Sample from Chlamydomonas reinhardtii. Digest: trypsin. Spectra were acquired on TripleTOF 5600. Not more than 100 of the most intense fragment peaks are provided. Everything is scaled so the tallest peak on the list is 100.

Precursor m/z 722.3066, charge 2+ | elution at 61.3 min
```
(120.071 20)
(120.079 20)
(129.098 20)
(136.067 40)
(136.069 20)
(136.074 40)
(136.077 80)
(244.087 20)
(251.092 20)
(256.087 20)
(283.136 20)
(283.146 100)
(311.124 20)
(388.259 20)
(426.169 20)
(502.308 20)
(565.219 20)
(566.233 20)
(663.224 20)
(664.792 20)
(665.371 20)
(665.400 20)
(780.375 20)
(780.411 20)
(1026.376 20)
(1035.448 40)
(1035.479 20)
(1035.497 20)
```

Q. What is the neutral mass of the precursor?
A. In daltons, 1442.599, from (m/z − 1.00728) × 2.

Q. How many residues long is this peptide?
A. It has 11 residues.

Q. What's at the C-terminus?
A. Lysine (K)

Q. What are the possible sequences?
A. YFDS(+79.97)ADYNLQK
Confidence: secure

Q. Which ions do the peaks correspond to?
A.
y3 +LQK: 388.259
y4 +N: 502.308
y5 +Y: 665.371
y6 +D: 780.375
b3 +YFD: 426.169
y9-H3PO4: 1035.479
b5-H3PO4: 566.233
a2: 283.146
imm F: 120.079
imm Y: 136.077

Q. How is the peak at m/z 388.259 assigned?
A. Peak m/z 388.259 -> y3: the last 3 residues (LQK), charge 1+.

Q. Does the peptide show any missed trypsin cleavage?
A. The peptide contains none.

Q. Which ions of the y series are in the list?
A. y3, y4, y5 and y6.

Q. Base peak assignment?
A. m/z 283.146 = a2; the first 2 residues (YF), charge 1+, minus CO.